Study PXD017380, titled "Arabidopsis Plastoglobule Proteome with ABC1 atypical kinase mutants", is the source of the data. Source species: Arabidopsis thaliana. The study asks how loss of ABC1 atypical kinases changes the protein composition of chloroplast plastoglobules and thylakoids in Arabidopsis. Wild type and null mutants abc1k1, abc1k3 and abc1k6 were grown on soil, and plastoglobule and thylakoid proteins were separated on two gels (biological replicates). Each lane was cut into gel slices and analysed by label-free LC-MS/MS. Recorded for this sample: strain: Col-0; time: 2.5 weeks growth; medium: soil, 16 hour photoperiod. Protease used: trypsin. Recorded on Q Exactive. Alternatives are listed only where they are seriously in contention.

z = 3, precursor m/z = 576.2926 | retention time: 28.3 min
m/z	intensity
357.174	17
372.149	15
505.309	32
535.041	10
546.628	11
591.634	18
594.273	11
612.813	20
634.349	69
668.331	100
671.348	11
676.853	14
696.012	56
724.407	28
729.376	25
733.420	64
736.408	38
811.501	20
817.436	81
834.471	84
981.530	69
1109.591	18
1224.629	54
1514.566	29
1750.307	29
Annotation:
357.174 b(4)-H2O
372.149 QDQ internal
505.309 y(4)
612.813 y(10)²⁺
634.349 y(5)
668.331 y(11)-NH3²⁺
676.853 y(11)²⁺
733.420 y(6)
817.436 y(7)-NH3
834.471 y(7)
981.530 y(8)
1109.591 y(9)
1224.629 y(10)
Proposed peptide: SSSLQDQFTVETTKR
Match probability: 0.99
Not ruled out: -
PTMs: none
Formula: C72H119N21O28
Matched intensity: 69%
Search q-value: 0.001
Order taken from the database: S1-L4, T12-R15